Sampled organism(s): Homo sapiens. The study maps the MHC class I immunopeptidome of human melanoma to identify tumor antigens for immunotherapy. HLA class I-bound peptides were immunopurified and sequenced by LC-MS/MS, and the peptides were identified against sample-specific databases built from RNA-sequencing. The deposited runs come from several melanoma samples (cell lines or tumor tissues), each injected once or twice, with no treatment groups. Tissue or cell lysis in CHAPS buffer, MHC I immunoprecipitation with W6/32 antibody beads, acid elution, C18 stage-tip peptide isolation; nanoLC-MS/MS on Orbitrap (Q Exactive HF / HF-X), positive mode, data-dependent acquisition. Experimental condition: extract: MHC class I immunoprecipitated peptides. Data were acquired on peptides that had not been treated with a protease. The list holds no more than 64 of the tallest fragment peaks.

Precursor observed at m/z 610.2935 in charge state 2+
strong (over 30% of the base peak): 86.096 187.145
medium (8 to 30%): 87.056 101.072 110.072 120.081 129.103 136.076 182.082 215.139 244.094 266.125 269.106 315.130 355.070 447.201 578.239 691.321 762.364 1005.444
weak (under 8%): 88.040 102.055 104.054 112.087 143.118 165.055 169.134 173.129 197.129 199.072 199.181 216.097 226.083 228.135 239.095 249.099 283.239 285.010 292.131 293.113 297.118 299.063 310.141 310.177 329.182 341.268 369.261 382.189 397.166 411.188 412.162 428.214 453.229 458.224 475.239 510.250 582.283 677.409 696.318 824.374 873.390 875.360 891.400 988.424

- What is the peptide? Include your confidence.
  TLNEAIMHQY
Reliability: 0.99
Also possible: none

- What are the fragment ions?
  187.145 a2, 86.096 Imm-L/I, 136.076 Imm-Y, 447.201 y3, 215.139 b2, 110.072 Imm-H, 1005.444 y8, 182.082 y1, 578.239 y4, 762.364 y6, 101.072 Imm-Q, 266.125 HQ internal, 315.130 NEA internal, 691.321 y5, 244.094 NE internal, 87.056 Imm-N, 269.106 MH internal, 397.166 MHQ internal, 988.424 y8-NH3, 293.113 y2-NH3, 292.131 y2-H2O, 310.141 y2, 216.097 NE-CO internal, 226.083 NE-H2O internal, 428.214 LNEA internal, 102.055 Imm-E, 382.189 IMH internal, 329.182 b3, 891.400 y7, 453.229 AIMH internal, 510.250 IMHQ internal, 104.054 Imm-M, 297.118 NEA-H2O internal, 197.129 b2-H2O, 873.390 y7-H2O, 458.224 b4, 228.135 LN internal

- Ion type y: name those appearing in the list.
  y1, y2, y3, y4, y5, y6, y7 and y8.

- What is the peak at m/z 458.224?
  m/z: 458.224 | Ion: b4 | Description: the first 4 residues (TLNE), charge 1+

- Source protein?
  Serine protease FAM111B (FAM111B, Q6SJ93), residues 393 to 402.